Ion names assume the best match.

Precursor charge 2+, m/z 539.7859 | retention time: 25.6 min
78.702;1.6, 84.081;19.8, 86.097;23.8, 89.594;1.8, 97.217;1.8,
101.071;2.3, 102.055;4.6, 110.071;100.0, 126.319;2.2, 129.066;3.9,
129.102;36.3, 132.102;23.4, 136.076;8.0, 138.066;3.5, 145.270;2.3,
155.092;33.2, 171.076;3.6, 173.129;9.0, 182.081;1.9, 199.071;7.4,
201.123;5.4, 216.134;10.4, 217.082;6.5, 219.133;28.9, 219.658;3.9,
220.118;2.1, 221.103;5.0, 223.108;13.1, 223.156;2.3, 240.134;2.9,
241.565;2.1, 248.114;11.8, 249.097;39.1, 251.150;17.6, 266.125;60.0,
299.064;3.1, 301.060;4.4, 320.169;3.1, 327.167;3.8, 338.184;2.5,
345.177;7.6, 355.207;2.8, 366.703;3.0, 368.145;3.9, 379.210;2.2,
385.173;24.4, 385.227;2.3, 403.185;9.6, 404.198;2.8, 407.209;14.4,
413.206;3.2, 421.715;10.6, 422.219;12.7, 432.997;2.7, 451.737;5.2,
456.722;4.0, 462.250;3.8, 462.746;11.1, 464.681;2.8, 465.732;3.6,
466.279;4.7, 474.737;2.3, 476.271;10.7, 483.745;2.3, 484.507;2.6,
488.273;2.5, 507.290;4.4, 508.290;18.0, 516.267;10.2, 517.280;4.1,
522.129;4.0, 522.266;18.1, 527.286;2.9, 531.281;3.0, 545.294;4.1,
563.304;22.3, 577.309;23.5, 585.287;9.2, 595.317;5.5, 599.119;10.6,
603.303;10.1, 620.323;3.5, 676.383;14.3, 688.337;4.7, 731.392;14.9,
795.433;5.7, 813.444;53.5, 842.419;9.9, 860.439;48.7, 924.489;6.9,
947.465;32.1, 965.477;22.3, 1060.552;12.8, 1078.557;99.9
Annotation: 132.102 [y1+], 219.133 [y2+], 476.271 [y4+], 563.304 [y5+], 676.383 [y6+], 813.444 [y7+], 266.125 [b2+], 403.185 [b3+], 516.267 [b4+], 603.303 [b5+], 731.392 [b6+], 860.439 [b7+], 947.465 [b8+], 201.123 [y2-H2O+], 545.294 [y5-H2O+], 795.433 [y7-H2O+], 924.489 [y8-NH3+], 462.250 [y8-H2O++], 462.746 [y8-NH3++], 248.114 [b2-H2O+], 249.097 [b2-NH3+], 385.173 [b3-H2O+], 585.287 [b5-H2O+], 842.419 [b7-H2O+], 421.715 [b7-H2O++], 465.732 [b8-NH3++], 488.273 [a4+], 531.281 [parent-NH3++], 1078.557 [parent+], 199.071 [int ES-H2O], 216.134 [int SK], 217.082 [int ES], 223.156 [int HL-CO], 251.150 [int HL], 320.169 [int HLS-H2O], 327.167 [int SKE-H2O], 338.184 [int HLS], 345.177 [int SKE], 379.210 [int QHL], 466.279 [int HLSK], 84.081 [imm K-NH3], 86.097 [imm L/I], 101.071 [imm Q], 102.055 [imm E], 110.071 [imm H]
ID: HQHLSKESL, 99%
Modifications: none
Chemical formula: C46H75N15O15
Calculated monoisotopic mass: 1077.5567 Da
Cleavages seen: 7 of 8
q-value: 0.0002

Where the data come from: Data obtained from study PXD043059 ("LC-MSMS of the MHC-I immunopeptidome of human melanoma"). Source organism: Homo sapiens. Experimental condition: extract: MHC class I immunoprecipitated peptides. The experiment did not involve protease digestion of the sample. Tandem mass spectra were obtained on orbitrap.